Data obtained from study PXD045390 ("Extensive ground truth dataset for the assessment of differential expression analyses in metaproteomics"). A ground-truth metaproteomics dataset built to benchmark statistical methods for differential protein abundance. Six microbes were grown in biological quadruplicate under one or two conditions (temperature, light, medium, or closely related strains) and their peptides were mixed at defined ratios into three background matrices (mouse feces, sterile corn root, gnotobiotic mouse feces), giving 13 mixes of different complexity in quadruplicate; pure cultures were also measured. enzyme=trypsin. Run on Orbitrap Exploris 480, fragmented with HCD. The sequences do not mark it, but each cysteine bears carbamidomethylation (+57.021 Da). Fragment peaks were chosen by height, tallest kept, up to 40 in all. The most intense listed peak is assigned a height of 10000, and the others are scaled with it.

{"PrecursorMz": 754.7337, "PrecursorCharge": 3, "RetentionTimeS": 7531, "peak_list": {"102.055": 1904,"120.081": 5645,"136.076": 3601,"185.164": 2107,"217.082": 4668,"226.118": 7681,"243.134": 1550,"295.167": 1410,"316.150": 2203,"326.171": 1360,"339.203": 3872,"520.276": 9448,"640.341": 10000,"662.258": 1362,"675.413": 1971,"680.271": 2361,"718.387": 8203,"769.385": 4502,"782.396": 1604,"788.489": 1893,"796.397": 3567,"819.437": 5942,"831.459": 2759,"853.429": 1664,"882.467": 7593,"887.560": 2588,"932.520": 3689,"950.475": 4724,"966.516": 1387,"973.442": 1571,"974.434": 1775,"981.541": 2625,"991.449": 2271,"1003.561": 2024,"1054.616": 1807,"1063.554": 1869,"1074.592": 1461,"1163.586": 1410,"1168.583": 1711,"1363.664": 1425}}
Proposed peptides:
  TDVPLDLDLDALVLEPQNGPK | fairly confident, 90%
Theoretical neutral mass: 2261.1791 Da
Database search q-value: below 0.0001
Order not shown by the fragments: T1-D2, P4-A11, P16-K21
Peaks accounted for:
ion	m/z
immonium E	102.055
b2	217.082
b3	316.150
int. PLD	326.171
y6	640.341
y7	769.385
y8	882.467
y9	981.541
b11	1168.583